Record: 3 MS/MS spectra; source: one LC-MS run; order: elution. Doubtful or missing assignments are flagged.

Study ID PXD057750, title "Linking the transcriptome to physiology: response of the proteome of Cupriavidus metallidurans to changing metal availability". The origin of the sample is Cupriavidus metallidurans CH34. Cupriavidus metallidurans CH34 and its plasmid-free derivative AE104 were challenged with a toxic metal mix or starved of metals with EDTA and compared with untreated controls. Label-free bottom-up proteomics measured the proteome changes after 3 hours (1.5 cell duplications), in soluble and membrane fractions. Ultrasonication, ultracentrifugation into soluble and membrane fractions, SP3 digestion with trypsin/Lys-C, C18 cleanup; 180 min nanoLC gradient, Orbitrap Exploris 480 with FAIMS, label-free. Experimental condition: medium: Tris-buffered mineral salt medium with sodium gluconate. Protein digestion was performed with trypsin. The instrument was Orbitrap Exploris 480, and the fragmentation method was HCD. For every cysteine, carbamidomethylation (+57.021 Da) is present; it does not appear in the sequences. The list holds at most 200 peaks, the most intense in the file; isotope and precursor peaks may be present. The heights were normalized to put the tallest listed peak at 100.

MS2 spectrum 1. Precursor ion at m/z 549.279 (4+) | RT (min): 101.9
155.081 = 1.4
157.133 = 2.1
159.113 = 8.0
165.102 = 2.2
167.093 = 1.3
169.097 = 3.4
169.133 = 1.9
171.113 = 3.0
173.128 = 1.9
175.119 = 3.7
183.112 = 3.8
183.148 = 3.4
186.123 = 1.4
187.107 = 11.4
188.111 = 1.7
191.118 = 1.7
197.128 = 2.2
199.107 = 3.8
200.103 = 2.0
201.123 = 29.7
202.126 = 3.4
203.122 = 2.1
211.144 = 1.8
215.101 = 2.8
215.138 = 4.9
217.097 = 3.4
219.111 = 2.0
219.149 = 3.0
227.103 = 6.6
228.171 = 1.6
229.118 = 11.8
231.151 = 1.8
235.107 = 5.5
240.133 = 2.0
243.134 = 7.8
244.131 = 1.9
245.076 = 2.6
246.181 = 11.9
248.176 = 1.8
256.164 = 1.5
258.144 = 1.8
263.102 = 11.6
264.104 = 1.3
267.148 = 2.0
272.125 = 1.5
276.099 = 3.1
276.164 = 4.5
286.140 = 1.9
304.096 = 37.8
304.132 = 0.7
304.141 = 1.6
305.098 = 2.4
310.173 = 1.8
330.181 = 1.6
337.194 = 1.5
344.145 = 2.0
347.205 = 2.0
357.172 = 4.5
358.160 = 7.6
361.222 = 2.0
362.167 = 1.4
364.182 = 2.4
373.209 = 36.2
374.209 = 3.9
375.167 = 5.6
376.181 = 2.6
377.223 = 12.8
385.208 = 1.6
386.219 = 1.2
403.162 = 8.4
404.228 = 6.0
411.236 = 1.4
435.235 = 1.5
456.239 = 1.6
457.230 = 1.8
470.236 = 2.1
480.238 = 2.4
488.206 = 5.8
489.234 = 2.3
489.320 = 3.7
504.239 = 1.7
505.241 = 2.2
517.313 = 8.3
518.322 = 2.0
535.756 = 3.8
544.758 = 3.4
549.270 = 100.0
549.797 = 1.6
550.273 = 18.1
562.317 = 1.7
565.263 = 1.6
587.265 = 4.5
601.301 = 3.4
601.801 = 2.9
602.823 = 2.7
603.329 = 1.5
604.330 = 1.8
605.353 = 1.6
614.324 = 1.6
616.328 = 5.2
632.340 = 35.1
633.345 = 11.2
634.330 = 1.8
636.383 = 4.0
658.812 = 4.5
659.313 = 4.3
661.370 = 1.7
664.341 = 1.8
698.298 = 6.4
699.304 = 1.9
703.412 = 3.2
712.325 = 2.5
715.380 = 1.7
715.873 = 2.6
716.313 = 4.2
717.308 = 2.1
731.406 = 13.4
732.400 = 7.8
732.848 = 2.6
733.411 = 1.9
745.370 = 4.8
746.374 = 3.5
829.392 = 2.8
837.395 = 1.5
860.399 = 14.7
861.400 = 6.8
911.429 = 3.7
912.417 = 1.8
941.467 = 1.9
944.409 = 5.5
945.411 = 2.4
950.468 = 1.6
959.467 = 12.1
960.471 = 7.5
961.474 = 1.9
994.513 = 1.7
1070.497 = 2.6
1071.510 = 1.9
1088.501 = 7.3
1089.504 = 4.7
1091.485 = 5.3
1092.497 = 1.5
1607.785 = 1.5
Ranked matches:
  KFAGIDVFDIEVDEKDPEK (prob. 0.99)
Modified residues: none
Backbone bonds with an ion: 13 of 18
Order not shown by the fragments: K1-A3, K15-D16, P17-K19
Interpreted peaks:
| m/z | ion |
|---|---|
| 373.209 | y3 |
| 187.107 | y3^2 |
| 616.328 | y5 |
| 745.370 | y6 |
| 860.399 | y7 |
| 959.467 | y8 |
| 480.238 | y8^2 |
| 1088.501 | y9 |
| 544.758 | y9^2 |
| 601.301 | y10^2 |
| 658.812 | y11^2 |
| 347.205 | b3 |
| 404.228 | b4 |
| 517.313 | b5 |
| 632.340 | b6 |
| 731.406 | b7 |
| 258.144 | y2-H2O |
| 364.182 | y6-H2O^2 |
| 1070.497 | y9-H2O |
| 535.756 | y9-H2O^2 |
| 330.181 | b3-NH3 |
| 165.102 | b3-H2O^2 |
| 386.219 | b4-H2O |
| 614.324 | b6-H2O |
| 248.176 | a2 |
| 489.320 | a5 |
| 703.412 | a7 |
| 286.140 | internal GID |
| 344.145 | internal EVD |
| 358.160 | internal DIE |
| 385.208 | internal GIDV |
| 457.230 | internal DIEV |
| 374.209 | y3 isotope |
| 601.801 | y10^2 isotope |
| 633.345 | b6 isotope |
| 659.313 | y11^2 isotope |
| 746.374 | y6 isotope |
| 861.400 | y7 isotope |
| 960.471 | y8 isotope |
| 961.474 | y8 2nd isotope |
| 1071.510 | y9-H2O isotope |
| 1089.504 | y9 isotope |

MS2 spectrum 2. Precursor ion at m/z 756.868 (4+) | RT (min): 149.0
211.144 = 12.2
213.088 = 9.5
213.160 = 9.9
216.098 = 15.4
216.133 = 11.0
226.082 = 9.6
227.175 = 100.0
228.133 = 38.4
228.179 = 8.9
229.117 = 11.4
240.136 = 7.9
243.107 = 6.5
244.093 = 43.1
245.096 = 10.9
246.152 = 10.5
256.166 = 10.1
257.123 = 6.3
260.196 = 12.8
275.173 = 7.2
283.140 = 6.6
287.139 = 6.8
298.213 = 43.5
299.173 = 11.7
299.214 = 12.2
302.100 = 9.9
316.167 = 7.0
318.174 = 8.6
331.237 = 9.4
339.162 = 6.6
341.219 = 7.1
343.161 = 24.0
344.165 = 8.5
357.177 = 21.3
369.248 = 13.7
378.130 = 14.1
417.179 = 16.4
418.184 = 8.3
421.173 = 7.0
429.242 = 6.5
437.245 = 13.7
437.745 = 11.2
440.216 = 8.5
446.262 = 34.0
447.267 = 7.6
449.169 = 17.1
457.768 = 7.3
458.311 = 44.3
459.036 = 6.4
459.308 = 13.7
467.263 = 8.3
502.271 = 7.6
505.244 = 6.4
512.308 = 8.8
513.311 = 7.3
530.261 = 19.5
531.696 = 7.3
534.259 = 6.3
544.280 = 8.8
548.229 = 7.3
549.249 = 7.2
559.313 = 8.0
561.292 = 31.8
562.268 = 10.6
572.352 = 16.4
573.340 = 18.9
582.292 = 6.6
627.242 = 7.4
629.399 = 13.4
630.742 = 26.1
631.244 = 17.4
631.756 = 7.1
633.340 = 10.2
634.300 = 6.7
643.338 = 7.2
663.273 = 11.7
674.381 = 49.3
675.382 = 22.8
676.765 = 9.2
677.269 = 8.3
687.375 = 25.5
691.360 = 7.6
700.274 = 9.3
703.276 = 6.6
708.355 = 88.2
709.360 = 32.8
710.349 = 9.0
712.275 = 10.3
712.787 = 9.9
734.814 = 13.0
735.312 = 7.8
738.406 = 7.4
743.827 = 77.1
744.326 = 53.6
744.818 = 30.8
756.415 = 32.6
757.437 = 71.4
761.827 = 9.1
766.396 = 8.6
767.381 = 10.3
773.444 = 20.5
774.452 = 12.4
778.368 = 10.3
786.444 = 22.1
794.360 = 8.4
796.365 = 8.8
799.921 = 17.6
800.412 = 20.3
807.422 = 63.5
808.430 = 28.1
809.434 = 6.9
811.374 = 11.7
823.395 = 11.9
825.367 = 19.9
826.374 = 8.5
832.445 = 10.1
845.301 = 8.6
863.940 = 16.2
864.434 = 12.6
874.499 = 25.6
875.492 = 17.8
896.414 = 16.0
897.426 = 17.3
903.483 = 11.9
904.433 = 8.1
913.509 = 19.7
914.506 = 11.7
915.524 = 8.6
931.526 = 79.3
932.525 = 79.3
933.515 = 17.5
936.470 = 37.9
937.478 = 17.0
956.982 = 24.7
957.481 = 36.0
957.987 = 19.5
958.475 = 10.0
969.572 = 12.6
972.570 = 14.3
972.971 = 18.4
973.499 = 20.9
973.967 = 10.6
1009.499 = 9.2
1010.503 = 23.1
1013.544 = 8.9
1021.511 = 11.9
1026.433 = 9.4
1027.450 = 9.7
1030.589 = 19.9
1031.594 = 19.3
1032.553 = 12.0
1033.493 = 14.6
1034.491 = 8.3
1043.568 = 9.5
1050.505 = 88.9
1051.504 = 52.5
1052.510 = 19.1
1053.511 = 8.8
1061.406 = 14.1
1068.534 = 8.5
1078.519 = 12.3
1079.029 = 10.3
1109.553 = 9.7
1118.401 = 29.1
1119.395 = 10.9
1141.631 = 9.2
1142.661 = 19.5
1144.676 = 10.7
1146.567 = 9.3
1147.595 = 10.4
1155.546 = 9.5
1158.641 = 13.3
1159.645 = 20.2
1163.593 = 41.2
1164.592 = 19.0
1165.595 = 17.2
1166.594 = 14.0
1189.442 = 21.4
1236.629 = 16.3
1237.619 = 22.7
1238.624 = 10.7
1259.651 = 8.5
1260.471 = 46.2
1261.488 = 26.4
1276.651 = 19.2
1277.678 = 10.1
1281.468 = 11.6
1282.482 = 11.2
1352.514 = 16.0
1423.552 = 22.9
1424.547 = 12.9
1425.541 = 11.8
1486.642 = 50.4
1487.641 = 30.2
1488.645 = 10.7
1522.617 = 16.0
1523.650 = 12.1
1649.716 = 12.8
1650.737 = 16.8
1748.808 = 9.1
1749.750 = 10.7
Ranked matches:
  LLAAGSEMSHASESDYVIINEVFDDALK (prob. 0.90)
Modified residues: none
Backbone bonds with an ion: 16 of 27
Order not shown by the fragments: G5-S12, E13-D15, L27-K28
Interpreted peaks:
| m/z | ion |
|---|---|
| 260.196 | y2 |
| 331.237 | y3 |
| 446.262 | y4 |
| 561.292 | y5 |
| 708.355 | y6 |
| 807.422 | y7 |
| 936.470 | y8 |
| 1050.505 | y9 |
| 1163.593 | y10 |
| 582.292 | y10^2 |
| 227.175 | b2 |
| 298.213 | b3 |
| 369.248 | b4 |
| 1155.546 | b12 |
| 1486.642 | b15 |
| 743.827 | b15^2 |
| 1649.716 | b16 |
| 825.367 | b16^2 |
| 1748.808 | b17 |
| 429.242 | y4-NH3 |
| 1033.493 | y9-NH3 |
| 1146.567 | y10-NH3 |
| 1259.651 | y11-NH3 |
| 734.814 | b15-H2O^2 |
| 216.098 | internal AGS |
| 256.166 | internal LAA |
| 302.100 | internal DDA |
| 341.219 | internal IIN |
| 343.161 | internal NEV |
| 357.177 | internal INE |
| 378.130 | internal FDD |
| 449.169 | internal FDDA |
| 228.179 | b2 isotope |
| 299.214 | b3 isotope |
| 344.165 | internal NEV isotope |
| 447.267 | y4 isotope |
| 709.360 | y6 isotope |
| 735.312 | b15-H2O^2 isotope |
| 744.326 | b15^2 isotope |
| 808.430 | y7 isotope |
| 809.434 | y7 2nd isotope |
| 937.478 | y8 isotope |
| 1034.491 | y9-NH3 isotope |
| 1051.504 | y9 isotope |
| 1052.510 | y9 2nd isotope |
| 1053.511 | y9 3rd isotope |
| 1164.592 | y10 isotope |
| 1165.595 | y10 2nd isotope |
| 1166.594 | y10 3rd isotope |
| 1487.641 | b15 isotope |
| 1488.645 | b15 2nd isotope |

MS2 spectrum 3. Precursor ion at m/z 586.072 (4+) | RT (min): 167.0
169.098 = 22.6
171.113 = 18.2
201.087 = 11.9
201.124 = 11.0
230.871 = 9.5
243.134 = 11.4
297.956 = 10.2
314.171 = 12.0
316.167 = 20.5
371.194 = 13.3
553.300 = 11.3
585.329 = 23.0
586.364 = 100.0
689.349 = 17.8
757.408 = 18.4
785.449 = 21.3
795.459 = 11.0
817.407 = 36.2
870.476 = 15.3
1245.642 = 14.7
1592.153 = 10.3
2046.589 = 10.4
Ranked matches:
  LGAEVTVLEALPAFLGAADEGVAK (prob. 0.60)
Interpreted peaks:
| m/z | ion |
|---|---|
| 689.349 | y7 |
| 817.407 | y9 |
| 1245.642 | y13 |
| 171.113 | b2 |
| 371.194 | b4 |
| 201.124 | y2-NH3 |
| 553.300 | b6-H2O |
| 314.171 | internal LEA |
| 316.167 | internal PAF |